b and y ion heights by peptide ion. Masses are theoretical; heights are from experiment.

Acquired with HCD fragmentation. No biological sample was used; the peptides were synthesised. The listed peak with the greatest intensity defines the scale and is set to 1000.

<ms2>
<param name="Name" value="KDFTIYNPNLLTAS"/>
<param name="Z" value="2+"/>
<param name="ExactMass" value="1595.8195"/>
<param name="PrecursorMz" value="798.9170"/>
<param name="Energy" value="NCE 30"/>
<peaks>
<ion mz="1420.747" intensity="36" ion="b12"/>
<ion mz="1319.699" intensity="273" ion="b11"/>
<ion mz="1206.636" intensity="635" ion="y11"/>
<ion mz="1206.615" intensity="635" ion="b10"/>
<ion mz="1093.531" intensity="649" ion="b9"/>
<ion mz="979.488" intensity="42" ion="b8"/>
<ion mz="882.436" intensity="887" ion="b7"/>
<ion mz="829.441" intensity="57" ion="y8"/>
<ion mz="768.393" intensity="459" ion="b6"/>
<ion mz="746.396" intensity="50" ion="b13++"/>
<ion mz="715.398" intensity="395" ion="y7"/>
<ion mz="710.877" intensity="249" ion="b12++"/>
<ion mz="660.353" intensity="59" ion="b11++"/>
<ion mz="605.329" intensity="531" ion="b5"/>
<ion mz="603.811" intensity="1000" ion="b10++"/>
<ion mz="547.269" intensity="546" ion="b9++"/>
<ion mz="492.245" intensity="175" ion="b4"/>
<ion mz="490.248" intensity="50" ion="b8++"/>
<ion mz="441.721" intensity="73" ion="b7++"/>
<ion mz="391.198" intensity="196" ion="b3"/>
<ion mz="278.135" intensity="312" ion="y3"/>
<ion mz="244.129" intensity="122" ion="b2"/>
<ion mz="177.087" intensity="250" ion="y2"/>
<ion mz="106.050" intensity="61" ion="y1"/>
</peaks>
</ms2>

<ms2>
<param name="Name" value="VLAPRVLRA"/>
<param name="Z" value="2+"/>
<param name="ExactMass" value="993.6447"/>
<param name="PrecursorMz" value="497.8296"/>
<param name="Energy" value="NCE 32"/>
<peaks>
<ion mz="782.500" intensity="121" ion="y7"/>
<ion mz="749.503" intensity="102" ion="b7"/>
<ion mz="711.462" intensity="85" ion="y6"/>
<ion mz="458.309" intensity="122" ion="y4"/>
<ion mz="453.306" intensity="550" ion="b8++"/>
<ion mz="448.295" intensity="185" ion="y8++"/>
<ion mz="391.753" intensity="190" ion="y7++"/>
<ion mz="356.235" intensity="314" ion="y6++"/>
<ion mz="284.197" intensity="166" ion="b3"/>
<ion mz="213.160" intensity="1000" ion="b2"/>
</peaks>
</ms2>

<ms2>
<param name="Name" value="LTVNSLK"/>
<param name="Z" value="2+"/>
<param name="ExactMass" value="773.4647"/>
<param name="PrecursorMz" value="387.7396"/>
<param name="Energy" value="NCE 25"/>
<peaks>
<ion mz="661.388" intensity="958" ion="y6"/>
<ion mz="560.340" intensity="1000" ion="y5"/>
<ion mz="515.282" intensity="11" ion="b5"/>
<ion mz="461.272" intensity="199" ion="y4"/>
<ion mz="428.250" intensity="2" ion="b4"/>
<ion mz="347.229" intensity="61" ion="y3"/>
<ion mz="331.198" intensity="25" ion="y6++"/>
<ion mz="314.207" intensity="2" ion="b3"/>
<ion mz="280.674" intensity="14" ion="y5++"/>
<ion mz="260.197" intensity="31" ion="y2"/>
<ion mz="215.139" intensity="258" ion="b2"/>
<ion mz="147.113" intensity="44" ion="y1"/>
</peaks>
</ms2>

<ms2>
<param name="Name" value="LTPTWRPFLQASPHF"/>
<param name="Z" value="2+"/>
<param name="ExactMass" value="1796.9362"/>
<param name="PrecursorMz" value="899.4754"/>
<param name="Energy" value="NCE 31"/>
<peaks>
<ion mz="1583.812" intensity="260" ion="y13"/>
<ion mz="1495.806" intensity="49" ion="b13"/>
<ion mz="1486.759" intensity="54" ion="y12"/>
<ion mz="1398.753" intensity="911" ion="b12"/>
<ion mz="1385.711" intensity="48" ion="y11"/>
<ion mz="1311.721" intensity="198" ion="b11"/>
<ion mz="1240.684" intensity="140" ion="b10"/>
<ion mz="1199.632" intensity="67" ion="y10"/>
<ion mz="1112.625" intensity="100" ion="b9"/>
<ion mz="1043.531" intensity="173" ion="y9"/>
<ion mz="999.541" intensity="46" ion="b8"/>
<ion mz="842.933" intensity="131" ion="y14++"/>
<ion mz="816.936" intensity="228" ion="b14++"/>
<ion mz="799.410" intensity="58" ion="y7"/>
<ion mz="792.410" intensity="926" ion="y13++"/>
<ion mz="755.420" intensity="173" ion="b6"/>
<ion mz="699.880" intensity="24" ion="b12++"/>
<ion mz="693.359" intensity="30" ion="y11++"/>
<ion mz="686.326" intensity="35" ion="y6"/>
<ion mz="656.364" intensity="33" ion="b11++"/>
<ion mz="620.846" intensity="15" ion="b10++"/>
<ion mz="600.320" intensity="23" ion="y10++"/>
<ion mz="558.267" intensity="71" ion="y5"/>
<ion mz="500.274" intensity="18" ion="b8++"/>
<ion mz="487.230" intensity="122" ion="y4"/>
<ion mz="413.239" intensity="11" ion="b4"/>
<ion mz="400.198" intensity="1000" ion="y3"/>
<ion mz="303.145" intensity="642" ion="y2"/>
<ion mz="215.139" intensity="168" ion="b2"/>
<ion mz="166.086" intensity="24" ion="y1"/>
</peaks>
</ms2>

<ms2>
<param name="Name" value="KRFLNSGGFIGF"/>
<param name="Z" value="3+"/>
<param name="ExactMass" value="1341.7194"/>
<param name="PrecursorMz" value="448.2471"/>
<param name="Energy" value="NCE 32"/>
<peaks>
<ion mz="1007.542" intensity="261" ion="b9"/>
<ion mz="860.474" intensity="281" ion="b8"/>
<ion mz="803.452" intensity="33" ion="b7"/>
<ion mz="746.431" intensity="22" ion="b6"/>
<ion mz="659.399" intensity="69" ion="b5"/>
<ion mz="589.327" intensity="13" ion="b11++"/>
<ion mz="560.817" intensity="13" ion="b10++"/>
<ion mz="545.356" intensity="34" ion="b4"/>
<ion mz="504.275" intensity="188" ion="b9++"/>
<ion mz="432.272" intensity="10" ion="b3"/>
<ion mz="430.741" intensity="117" ion="b8++"/>
<ion mz="402.230" intensity="20" ion="b7++"/>
<ion mz="373.719" intensity="6" ion="b6++"/>
<ion mz="336.192" intensity="8" ion="y3"/>
<ion mz="330.203" intensity="7" ion="b5++"/>
<ion mz="285.203" intensity="13" ion="b2"/>
<ion mz="223.108" intensity="513" ion="y2"/>
<ion mz="166.086" intensity="1000" ion="y1"/>
</peaks>
</ms2>

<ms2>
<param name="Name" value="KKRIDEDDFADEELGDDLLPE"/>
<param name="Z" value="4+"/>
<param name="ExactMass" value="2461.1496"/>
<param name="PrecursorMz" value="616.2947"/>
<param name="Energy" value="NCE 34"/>
<peaks>
<ion mz="1333.638" intensity="11" ion="b11"/>
<ion mz="1218.611" intensity="20" ion="b10"/>
<ion mz="1147.574" intensity="9" ion="b9"/>
<ion mz="1052.987" intensity="60" ion="b18++"/>
<ion mz="1000.506" intensity="32" ion="b8"/>
<ion mz="1000.483" intensity="32" ion="y9"/>
<ion mz="996.445" intensity="120" ion="b17++"/>
<ion mz="938.932" intensity="14" ion="b16++"/>
<ion mz="885.479" intensity="21" ion="b7"/>
<ion mz="881.418" intensity="15" ion="b15++"/>
<ion mz="852.907" intensity="47" ion="b14++"/>
<ion mz="796.365" intensity="391" ion="b13++"/>
<ion mz="731.844" intensity="236" ion="b12++"/>
<ion mz="667.323" intensity="257" ion="b11++"/>
<ion mz="641.409" intensity="16" ion="b5"/>
<ion mz="609.809" intensity="148" ion="b10++"/>
<ion mz="574.291" intensity="99" ion="b9++"/>
<ion mz="526.382" intensity="5" ion="b4"/>
<ion mz="500.757" intensity="49" ion="b8++"/>
<ion mz="445.218" intensity="5" ion="b11+++"/>
<ion mz="443.243" intensity="13" ion="b7++"/>
<ion mz="413.298" intensity="5" ion="b3"/>
<ion mz="358.197" intensity="28" ion="y3"/>
<ion mz="257.197" intensity="7" ion="b2"/>
<ion mz="245.113" intensity="1000" ion="y2"/>
<ion mz="148.060" intensity="86" ion="y1"/>
<ion mz="129.102" intensity="83" ion="b2++"/>
</peaks>
</ms2>

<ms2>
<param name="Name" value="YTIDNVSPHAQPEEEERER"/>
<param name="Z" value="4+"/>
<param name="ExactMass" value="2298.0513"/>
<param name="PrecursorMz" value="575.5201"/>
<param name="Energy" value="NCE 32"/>
<peaks>
<ion mz="1272.582" intensity="13" ion="y10"/>
<ion mz="1073.486" intensity="36" ion="y8"/>
<ion mz="961.435" intensity="294" ion="y16++"/>
<ion mz="903.922" intensity="173" ion="y15++"/>
<ion mz="890.425" intensity="5" ion="b8"/>
<ion mz="847.390" intensity="126" ion="y6"/>
<ion mz="846.900" intensity="162" ion="y14++"/>
<ion mz="797.366" intensity="841" ion="y13++"/>
<ion mz="753.850" intensity="1000" ion="y12++"/>
<ion mz="718.348" intensity="15" ion="y5"/>
<ion mz="712.670" intensity="47" ion="y18+++"/>
<ion mz="706.341" intensity="46" ion="b6"/>
<ion mz="705.324" intensity="209" ion="y11++"/>
<ion mz="678.987" intensity="235" ion="y17+++"/>
<ion mz="641.293" intensity="420" ion="y16+++"/>
<ion mz="636.794" intensity="237" ion="y10++"/>
<ion mz="607.272" intensity="25" ion="b5"/>
<ion mz="602.950" intensity="165" ion="y15+++"/>
<ion mz="601.276" intensity="70" ion="y9++"/>
<ion mz="589.305" intensity="21" ion="y4"/>
<ion mz="564.936" intensity="54" ion="y14+++"/>
<ion mz="537.247" intensity="102" ion="y8++"/>
<ion mz="531.913" intensity="176" ion="y13+++"/>
<ion mz="514.246" intensity="12" ion="b9++"/>
<ion mz="502.903" intensity="281" ion="y12+++"/>
<ion mz="470.552" intensity="259" ion="y11+++"/>
<ion mz="460.263" intensity="22" ion="y3"/>
<ion mz="424.199" intensity="56" ion="y6++"/>
<ion mz="359.678" intensity="25" ion="y5++"/>
<ion mz="295.156" intensity="67" ion="y4++"/>
<ion mz="265.118" intensity="263" ion="b2"/>
<ion mz="230.635" intensity="29" ion="y3++"/>
<ion mz="175.119" intensity="78" ion="y1"/>
</peaks>
</ms2>

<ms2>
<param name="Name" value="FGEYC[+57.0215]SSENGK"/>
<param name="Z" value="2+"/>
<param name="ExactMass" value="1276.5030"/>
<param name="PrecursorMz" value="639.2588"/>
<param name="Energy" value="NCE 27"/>
<peaks>
<ion mz="1130.442" intensity="451" ion="y10"/>
<ion mz="1073.420" intensity="230" ion="y9"/>
<ion mz="960.340" intensity="20" ion="b8"/>
<ion mz="944.378" intensity="840" ion="y8"/>
<ion mz="831.298" intensity="6" ion="b7"/>
<ion mz="781.315" intensity="1000" ion="y7"/>
<ion mz="744.266" intensity="20" ion="b6"/>
<ion mz="657.234" intensity="64" ion="b5"/>
<ion mz="621.284" intensity="706" ion="y6"/>
<ion mz="565.725" intensity="52" ion="y10++"/>
<ion mz="537.214" intensity="53" ion="y9++"/>
<ion mz="534.252" intensity="242" ion="y5"/>
<ion mz="497.203" intensity="150" ion="b4"/>
<ion mz="472.693" intensity="172" ion="y8++"/>
<ion mz="447.220" intensity="89" ion="y4"/>
<ion mz="391.161" intensity="73" ion="y7++"/>
<ion mz="334.140" intensity="754" ion="b3"/>
<ion mz="318.177" intensity="180" ion="y3"/>
<ion mz="205.097" intensity="619" ion="b2"/>
<ion mz="204.134" intensity="123" ion="y2"/>
<ion mz="147.113" intensity="30" ion="y1"/>
</peaks>
</ms2>

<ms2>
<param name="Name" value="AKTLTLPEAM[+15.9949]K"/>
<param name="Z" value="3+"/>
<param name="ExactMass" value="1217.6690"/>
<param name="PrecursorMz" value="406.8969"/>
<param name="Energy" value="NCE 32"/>
<peaks>
<ion mz="628.403" intensity="39" ion="b6"/>
<ion mz="591.281" intensity="824" ion="y5"/>
<ion mz="574.323" intensity="40" ion="y10++"/>
<ion mz="515.319" intensity="220" ion="b5"/>
<ion mz="510.276" intensity="15" ion="y9++"/>
<ion mz="494.228" intensity="319" ion="y4"/>
<ion mz="414.271" intensity="103" ion="b4"/>
<ion mz="365.185" intensity="434" ion="y3"/>
<ion mz="352.686" intensity="7" ion="y6++"/>
<ion mz="301.187" intensity="404" ion="b3"/>
<ion mz="296.144" intensity="1000" ion="y5++"/>
<ion mz="294.148" intensity="223" ion="y2"/>
<ion mz="200.139" intensity="185" ion="b2"/>
<ion mz="147.113" intensity="294" ion="y1"/>
</peaks>
</ms2>